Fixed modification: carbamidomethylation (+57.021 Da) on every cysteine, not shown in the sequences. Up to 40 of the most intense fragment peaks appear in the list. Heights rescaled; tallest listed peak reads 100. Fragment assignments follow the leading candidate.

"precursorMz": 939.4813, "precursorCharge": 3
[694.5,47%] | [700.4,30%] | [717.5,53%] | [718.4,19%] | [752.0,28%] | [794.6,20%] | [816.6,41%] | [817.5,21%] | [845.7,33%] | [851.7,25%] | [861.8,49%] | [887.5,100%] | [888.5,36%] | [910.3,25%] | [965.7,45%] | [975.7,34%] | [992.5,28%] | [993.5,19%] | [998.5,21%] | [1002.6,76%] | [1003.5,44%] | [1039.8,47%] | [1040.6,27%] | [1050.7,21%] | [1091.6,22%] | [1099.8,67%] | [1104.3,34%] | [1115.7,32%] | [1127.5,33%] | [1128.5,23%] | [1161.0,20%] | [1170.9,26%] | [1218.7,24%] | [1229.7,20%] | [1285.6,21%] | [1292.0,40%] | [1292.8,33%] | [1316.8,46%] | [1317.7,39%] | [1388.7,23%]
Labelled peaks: [(717.5, "y6"), (816.6, "y7"), (887.5, "y8"), (1002.6, "y9"), (1115.7, "y10"), (1229.7, "y11"), (1316.8, "y12"), (845.7, "y16 2+"), (910.3, "y17 2+"), (975.7, "y18 2+"), (1039.8, "y19 2+"), (1104.3, "y20 2+"), (1161.0, "y21 2+"), (1292.0, "y23 2+"), (998.5, "b8"), (1127.5, "b9"), (1285.6, "b11"), (794.6, "b14 2+"), (851.7, "b15 2+"), (965.7, "b17 2+"), (1050.7, "b19 2+"), (700.4, "y6-NH3"), (861.8, "y23 3+ or b23 3+"), (718.4, "y6 13C"), (817.5, "y7 13C"), (888.5, "y8 13C"), (1003.5, "y9 13C"), (1128.5, "b9 13C"), (1317.7, "y12 13C")]
Sequence: SFFDLEKMESASKSNLDAVQQLNSK
Match confidence: 99%
Formula: C121H194N32O43S; Mass error: +18.5 ppm; Matched intensity: 75%; Cleavages seen: 15 of 24; Residues whose order the peaks leave open: S1-F2, F3-D4, S10-A11, S12-K13, Q20-K25

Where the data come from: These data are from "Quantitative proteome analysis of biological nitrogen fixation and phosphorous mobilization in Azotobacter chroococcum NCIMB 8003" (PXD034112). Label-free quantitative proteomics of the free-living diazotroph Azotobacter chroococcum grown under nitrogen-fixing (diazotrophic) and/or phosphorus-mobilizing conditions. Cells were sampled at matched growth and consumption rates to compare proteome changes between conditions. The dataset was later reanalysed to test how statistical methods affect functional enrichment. Experimental condition: organism: Azotobacter chroococcum; strain: NCIMB 8003; material: cells. Protease used: trypsin. Fragmentation by CID; spectra measured on Orbitrap Fusion. Fragment masses are of low resolution, good to about 0.5 m/z.